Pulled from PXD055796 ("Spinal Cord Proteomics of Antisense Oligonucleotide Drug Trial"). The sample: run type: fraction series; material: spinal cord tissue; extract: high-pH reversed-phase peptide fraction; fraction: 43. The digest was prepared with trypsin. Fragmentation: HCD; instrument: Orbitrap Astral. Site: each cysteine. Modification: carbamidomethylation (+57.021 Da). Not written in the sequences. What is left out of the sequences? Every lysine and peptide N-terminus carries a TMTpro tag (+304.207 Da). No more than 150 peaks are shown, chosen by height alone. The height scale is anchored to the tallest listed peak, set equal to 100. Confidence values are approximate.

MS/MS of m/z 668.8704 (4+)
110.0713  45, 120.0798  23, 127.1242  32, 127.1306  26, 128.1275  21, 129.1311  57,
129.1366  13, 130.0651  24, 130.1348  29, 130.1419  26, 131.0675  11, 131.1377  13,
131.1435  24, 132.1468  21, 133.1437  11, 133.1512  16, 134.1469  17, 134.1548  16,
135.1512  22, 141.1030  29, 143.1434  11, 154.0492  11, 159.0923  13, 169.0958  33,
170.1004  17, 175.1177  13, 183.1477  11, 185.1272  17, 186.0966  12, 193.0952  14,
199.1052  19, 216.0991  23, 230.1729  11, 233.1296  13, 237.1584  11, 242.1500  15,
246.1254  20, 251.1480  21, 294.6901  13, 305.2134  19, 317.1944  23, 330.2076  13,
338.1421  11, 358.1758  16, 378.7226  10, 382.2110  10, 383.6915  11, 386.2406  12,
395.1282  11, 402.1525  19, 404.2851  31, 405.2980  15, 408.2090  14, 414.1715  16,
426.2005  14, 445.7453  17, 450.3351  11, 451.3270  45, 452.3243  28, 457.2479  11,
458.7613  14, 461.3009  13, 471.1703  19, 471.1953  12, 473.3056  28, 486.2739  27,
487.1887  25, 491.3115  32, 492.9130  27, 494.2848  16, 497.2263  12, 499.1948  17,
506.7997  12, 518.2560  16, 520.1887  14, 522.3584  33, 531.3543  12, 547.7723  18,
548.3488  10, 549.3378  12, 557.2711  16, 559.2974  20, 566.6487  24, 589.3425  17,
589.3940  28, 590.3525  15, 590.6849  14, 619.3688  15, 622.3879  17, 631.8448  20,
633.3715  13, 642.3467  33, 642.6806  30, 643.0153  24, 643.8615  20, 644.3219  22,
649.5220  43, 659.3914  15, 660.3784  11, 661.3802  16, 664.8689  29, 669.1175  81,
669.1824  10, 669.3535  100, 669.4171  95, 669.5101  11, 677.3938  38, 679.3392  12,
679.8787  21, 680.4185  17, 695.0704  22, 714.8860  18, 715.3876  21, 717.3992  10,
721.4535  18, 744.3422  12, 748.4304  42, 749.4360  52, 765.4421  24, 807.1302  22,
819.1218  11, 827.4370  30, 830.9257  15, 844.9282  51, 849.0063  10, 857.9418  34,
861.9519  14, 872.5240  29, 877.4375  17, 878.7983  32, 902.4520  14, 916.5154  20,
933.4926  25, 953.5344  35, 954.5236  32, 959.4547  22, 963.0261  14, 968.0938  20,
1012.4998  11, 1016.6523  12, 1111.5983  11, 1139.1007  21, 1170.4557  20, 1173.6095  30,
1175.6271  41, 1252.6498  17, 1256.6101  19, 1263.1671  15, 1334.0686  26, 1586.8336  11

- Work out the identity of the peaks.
  110.0713 immonium H | 120.0798 immonium F | 127.1242 reporter | 127.1306 reporter | 128.1275 reporter | 129.1311 reporter | 129.1366 reporter | 130.1348 reporter | 130.1419 reporter | 131.1377 reporter | 131.1435 reporter | 132.1468 reporter | 133.1437 reporter | 133.1512 reporter | 134.1469 reporter | 134.1548 reporter | 135.1512 reporter | 159.0923 immonium W | 175.1177 y1 | 242.1500 internal ALG | 305.2134 whole tag | 404.2851 b1 | 473.3056 b2-H2O | 491.3115 b2 | 589.3425 y5 | 642.3467 y19+++ | 642.6806 y19+++ isotope | 643.0153 y19+++ 2nd isotope | 677.3938 b3 | 714.8860 y13++ | 715.3876 y13++ isotope | 717.3992 y6 | 748.4304 b4 | 916.5154 b6 | 953.5344 y8 | 963.0261 y19++ | 1173.6095 y10 | 1586.8336 y15

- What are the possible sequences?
  VSWAPALGSAAALGYHVQFGPLR
Confidence: 99%

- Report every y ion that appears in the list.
  y1, y5, y6, y8, y10, y13, y15 and y19.